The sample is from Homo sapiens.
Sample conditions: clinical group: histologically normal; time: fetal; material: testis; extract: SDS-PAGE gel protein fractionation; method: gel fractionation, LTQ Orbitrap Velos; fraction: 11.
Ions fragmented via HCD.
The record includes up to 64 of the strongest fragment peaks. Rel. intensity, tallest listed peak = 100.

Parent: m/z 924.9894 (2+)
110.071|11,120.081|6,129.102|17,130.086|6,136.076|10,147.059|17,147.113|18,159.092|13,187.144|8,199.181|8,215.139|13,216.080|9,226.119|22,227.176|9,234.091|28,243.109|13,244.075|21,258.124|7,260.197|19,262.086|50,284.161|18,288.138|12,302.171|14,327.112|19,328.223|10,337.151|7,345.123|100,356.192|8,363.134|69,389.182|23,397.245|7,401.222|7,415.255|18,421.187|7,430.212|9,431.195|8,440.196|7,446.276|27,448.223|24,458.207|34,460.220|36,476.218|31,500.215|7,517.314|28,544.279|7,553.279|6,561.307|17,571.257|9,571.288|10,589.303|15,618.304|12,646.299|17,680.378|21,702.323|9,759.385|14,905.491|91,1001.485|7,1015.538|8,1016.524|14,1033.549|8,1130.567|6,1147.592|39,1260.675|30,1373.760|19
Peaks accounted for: 129.102: y1-H2O, 130.086: y1-NH3, 136.076: imm(Y), 147.059: a1, 147.113: y1, 159.092: imm(W), 187.144: internal TL-CO, 199.181: internal LL-CO, 215.139: internal TL, 226.119: internal QP, 227.176: internal LL, 234.091: a2, 243.109: internal NQ, 244.075: b2-H2O, 258.124: internal AW, 260.197: y2, 262.086: b2, 284.161: internal STL-H2O, 302.171: internal STL, 328.223: internal TLL, 345.123: b3-H2O, 356.192: internal INQ, 363.134: b3, 389.182: internal PQY, 415.255: internal STLL, 421.187: internal YAW, 446.276: y3, 448.223: a4, 458.207: b4-H2O, 460.220: internal PQYA, 476.218: b4, 517.314: y4, 561.307: a5, 571.288: b5-H2O, 589.303: b5, 646.299: internal PQYAW, 680.378: y5, 759.385: internal PQYAWL, 905.491: y7, 1016.524: y8-NH3, 1033.549: y8, 1130.567: y9-NH3, 1147.592: y9, 1260.675: y10, 1373.760: y11
Top hit: [Carbamyl]-MSTLLINQPQYAWLK, 99%
PTMs: carbamylation on the N-terminus
Chemical formula: C85H133N21O23S
Monoisotopic mass: 1847.9604 Da
Mass error: +2.1 ppm
Bond coverage: 12 of 14